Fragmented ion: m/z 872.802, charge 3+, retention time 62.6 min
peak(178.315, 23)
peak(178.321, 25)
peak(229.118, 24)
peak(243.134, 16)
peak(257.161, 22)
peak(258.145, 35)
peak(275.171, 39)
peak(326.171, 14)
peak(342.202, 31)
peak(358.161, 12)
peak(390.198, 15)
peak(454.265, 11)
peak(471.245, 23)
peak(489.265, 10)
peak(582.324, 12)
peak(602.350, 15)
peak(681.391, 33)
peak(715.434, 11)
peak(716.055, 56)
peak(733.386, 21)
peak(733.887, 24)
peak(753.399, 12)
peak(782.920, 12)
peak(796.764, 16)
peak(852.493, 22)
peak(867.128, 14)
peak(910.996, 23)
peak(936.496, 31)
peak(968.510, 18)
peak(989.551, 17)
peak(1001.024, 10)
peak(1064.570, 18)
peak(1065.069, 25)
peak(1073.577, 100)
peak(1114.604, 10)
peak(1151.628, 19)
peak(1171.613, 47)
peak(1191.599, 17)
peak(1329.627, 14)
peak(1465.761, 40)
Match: LDLEPIDKQVPNAGHHHLLVDQK, near certain
Modifications: none; Chemical formula: C116H186N34O35; Bond coverage: 14 of 22; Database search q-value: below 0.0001; Neutral mass: 2615.384 Da; Order not shown by the fragments: L1-D2, P5-I6, K8-Q9, P11-H15, Q22-K23
Interpreted peaks: 275.171: y2, 390.198: y3, 489.265: y4, 602.350: y5, 715.434: y6, 852.493: y7, 989.551: y8, 1465.761: y13, 733.386: y13(2+), 782.920: y14(2+), 910.996: y16(2+), 968.510: y17(2+), 1073.577: y19(2+), 796.764: y21(3+), 229.118: b2, 342.202: b3, 471.245: b4, 1151.628: b10, 1064.570: b19(2+), 1171.613: b21(2+), 257.161: y2-H2O, 258.145: y2-NH3, 1065.069: y19-NH3(2+), 867.128: p-NH3(3+), 243.134: int. LE, 326.171: int. PID, 358.161: int. DLE, 454.265: int. PIDK, 582.324: int. PIDKQ, 681.391: int. PIDKQV, 733.887: y13(2+) M+1

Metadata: Proteins were digested with trypsin. Peptide fragmentation: HCD.